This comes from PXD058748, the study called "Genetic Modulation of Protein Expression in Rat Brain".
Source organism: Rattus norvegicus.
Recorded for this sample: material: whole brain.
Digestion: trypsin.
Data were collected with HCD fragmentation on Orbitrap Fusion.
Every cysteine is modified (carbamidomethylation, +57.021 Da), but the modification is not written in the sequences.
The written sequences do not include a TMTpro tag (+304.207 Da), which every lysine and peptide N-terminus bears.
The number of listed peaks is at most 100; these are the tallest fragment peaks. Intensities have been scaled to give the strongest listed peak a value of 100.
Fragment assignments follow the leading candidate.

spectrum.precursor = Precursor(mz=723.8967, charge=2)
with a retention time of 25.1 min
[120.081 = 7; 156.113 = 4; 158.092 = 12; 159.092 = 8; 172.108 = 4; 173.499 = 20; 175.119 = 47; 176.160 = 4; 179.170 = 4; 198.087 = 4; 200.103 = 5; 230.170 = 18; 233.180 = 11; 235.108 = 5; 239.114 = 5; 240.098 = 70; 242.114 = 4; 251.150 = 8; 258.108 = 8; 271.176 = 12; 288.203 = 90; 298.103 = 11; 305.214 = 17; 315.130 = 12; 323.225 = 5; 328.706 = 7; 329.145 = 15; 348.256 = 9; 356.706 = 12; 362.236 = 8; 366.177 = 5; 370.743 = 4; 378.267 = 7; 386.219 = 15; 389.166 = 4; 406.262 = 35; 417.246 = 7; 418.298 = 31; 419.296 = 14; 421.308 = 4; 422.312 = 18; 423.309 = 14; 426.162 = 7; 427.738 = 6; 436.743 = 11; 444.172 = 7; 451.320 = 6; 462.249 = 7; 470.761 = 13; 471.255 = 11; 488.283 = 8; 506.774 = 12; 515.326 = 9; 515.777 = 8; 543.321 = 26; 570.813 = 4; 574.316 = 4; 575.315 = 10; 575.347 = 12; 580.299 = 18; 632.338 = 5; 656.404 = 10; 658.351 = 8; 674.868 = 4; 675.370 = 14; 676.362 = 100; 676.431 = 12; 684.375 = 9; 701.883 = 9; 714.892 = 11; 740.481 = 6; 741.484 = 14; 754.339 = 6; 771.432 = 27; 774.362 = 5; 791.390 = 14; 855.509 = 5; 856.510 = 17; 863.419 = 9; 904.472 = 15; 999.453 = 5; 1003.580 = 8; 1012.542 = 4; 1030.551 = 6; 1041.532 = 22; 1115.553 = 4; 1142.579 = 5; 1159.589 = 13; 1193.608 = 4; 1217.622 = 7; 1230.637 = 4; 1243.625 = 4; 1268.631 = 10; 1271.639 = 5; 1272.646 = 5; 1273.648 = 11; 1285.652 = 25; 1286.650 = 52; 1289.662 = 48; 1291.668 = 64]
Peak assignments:
175.119	y1 +R
288.203	y2 +L
417.246	y3 +E
488.283	y4 +A
575.315	y5 +S
676.362	y6 +T
791.390	y7 +D
904.472	y8 +L
1041.532	y9 +H
406.262	b1 +T
543.321	b2 +H
656.404	b3 +L
771.432	b4 +D
436.743	b5^2+ +T
1030.551	b7 +SA
515.777	b7^2+
1159.589	b8 +E
580.299	b8^2+
158.092	y1-NH3
271.176	y2-NH3
471.255	y4-NH3
658.351	y6-H2O
774.362	y7-NH3
427.738	b5-H2O^2+
1012.542	b7-H2O
506.774	b7-H2O^2+
378.267	a1
515.326	a2
714.892	p-H2O^2+
251.150	internal HL
366.177	internal HLD
389.166	internal TSAE
305.214	tag ion
Peptide matches:
#1 THLDTSAELR - 99%
PTMs: only the fixed ones
Error: -0.7 ppm
Bonds covered: 9 of 9
Observed mass: 1445.779 Da
Stretches of unproven order: none